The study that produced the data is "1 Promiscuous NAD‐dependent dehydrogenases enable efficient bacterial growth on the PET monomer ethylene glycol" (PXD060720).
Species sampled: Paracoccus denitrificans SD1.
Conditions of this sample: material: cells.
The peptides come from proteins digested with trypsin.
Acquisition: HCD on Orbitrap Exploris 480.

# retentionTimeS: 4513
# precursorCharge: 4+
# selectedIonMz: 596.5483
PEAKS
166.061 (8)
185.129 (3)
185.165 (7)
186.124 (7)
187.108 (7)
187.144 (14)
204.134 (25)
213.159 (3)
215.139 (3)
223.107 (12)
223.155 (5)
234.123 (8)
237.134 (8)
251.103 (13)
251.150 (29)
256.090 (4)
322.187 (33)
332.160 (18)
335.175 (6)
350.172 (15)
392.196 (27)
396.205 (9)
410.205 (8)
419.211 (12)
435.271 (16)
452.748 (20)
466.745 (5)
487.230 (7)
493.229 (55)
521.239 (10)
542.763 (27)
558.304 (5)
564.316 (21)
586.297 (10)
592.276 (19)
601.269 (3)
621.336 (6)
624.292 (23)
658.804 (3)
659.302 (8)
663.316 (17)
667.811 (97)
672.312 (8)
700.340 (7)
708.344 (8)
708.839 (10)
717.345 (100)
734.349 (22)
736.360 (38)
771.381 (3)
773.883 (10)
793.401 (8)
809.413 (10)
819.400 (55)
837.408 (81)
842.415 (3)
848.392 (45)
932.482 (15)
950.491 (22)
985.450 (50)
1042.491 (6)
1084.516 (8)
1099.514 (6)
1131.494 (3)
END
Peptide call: LHALEGDTIVSYVHNAAAEGMGK
Probability correct: 99%
Monoisotopic mass: 2382.1638 Da
Precursor mass error: +0.1 ppm
Matched intensity: 90%
Bond coverage: 20 of 22
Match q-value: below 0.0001
Source protein: Elongation factor Ts (tsf, A1B8E8)
Precursor neutral mass: 2382.164 Da
Residues the ladder does not order: L1-H2, G22-K23
Ions assigned:
204.134  y2+
335.175  y3+
392.196  y4+
521.239  y5+
592.276  y6+
663.316  y7+
332.160  y7++
734.349  y8+
848.392  y9+
985.450  y10+
493.229  y10++
1084.516  y11+
542.763  y11++
624.292  y12++
667.811  y13++
717.345  y14++
773.883  y15++
251.150  b2+
322.187  b3+
435.271  b4+
564.316  b5+
621.336  b6+
736.360  b7+
837.408  b8+
419.211  b8++
950.491  b9+
186.124  y2-H2O+
187.108  y2-NH3+
658.804  y13-H2O++
659.302  y13-NH3++
708.344  y14-H2O++
819.400  b8-H2O+
410.205  b8-H2O++
932.482  b9-H2O+
466.745  b9-H2O++
223.155  a2+
809.413  a8+
185.129  int AL
185.165  int IV-CO
187.144  int TI-CO
213.159  int IV
215.139  int TI
223.107  int SY-CO
237.134  int VH
251.103  int SY
350.172  int VSY
487.230  int SYVH
708.839  y14-H2O++ isotope